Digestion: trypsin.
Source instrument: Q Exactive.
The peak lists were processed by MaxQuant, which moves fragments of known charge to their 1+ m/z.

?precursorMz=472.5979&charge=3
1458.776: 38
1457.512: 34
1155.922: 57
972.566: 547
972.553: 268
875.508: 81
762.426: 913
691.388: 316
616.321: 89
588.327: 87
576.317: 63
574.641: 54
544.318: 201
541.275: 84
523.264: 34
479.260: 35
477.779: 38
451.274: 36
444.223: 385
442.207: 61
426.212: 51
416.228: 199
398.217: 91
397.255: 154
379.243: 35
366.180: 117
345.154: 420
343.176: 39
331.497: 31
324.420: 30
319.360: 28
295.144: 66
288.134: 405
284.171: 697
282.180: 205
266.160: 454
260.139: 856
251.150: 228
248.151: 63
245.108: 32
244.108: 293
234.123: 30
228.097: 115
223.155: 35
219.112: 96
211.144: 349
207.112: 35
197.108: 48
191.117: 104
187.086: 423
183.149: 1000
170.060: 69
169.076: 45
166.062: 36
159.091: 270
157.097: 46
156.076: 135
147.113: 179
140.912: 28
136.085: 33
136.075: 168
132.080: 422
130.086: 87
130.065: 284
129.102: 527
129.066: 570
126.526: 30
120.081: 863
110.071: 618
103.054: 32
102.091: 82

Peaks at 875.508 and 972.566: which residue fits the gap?
The distance between the peaks is 97.058, which fits the residue mass of proline (P), 97.053.

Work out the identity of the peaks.
147.11 [y1], 284.17 [y2], 397.26 [y3], 544.32 [y4], 691.39 [y5], 762.43 [y6], 875.51 [y7], 972.57 [y8], 288.13 [b2], 345.15 [b3], 444.22 [b4], 541.28 [b5], 129.10 [y1-18], 130.09 [y1-17], 266.16 [y2-18], 379.24 [y3-18], 426.21 [b4-18], 523.26 [b5-18], 260.14 [a2], 416.23 [a4], 157.10 [internal GV], 183.15 [internal PI-28], 191.12 [internal AF-28], 211.14 [internal PI], 219.11 [internal AF], 223.16 [internal IH-28], 244.11 [internal WG], 251.15 [internal IH], 282.18 [internal PIA], 295.14 [internal FF], 343.18 [internal WGV], 366.18 [internal AFF], 398.22 [internal FIH], 576.32 [internal PIAFF], 110.07 [imm. H], 120.08 [imm. F], 159.09 [imm. W]

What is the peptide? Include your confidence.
{"TWGVPIAFFIHK": 0.99}

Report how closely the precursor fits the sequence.
The calculated m/z is 472.5993, so the error is -3.0 ppm.

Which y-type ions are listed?
y1, y2, y3, y4, y5, y6, y7 and y8.

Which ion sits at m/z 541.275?
m/z 541.275 is labelled b5, which refers to the first 5 residues (TWGVP), charge 1+.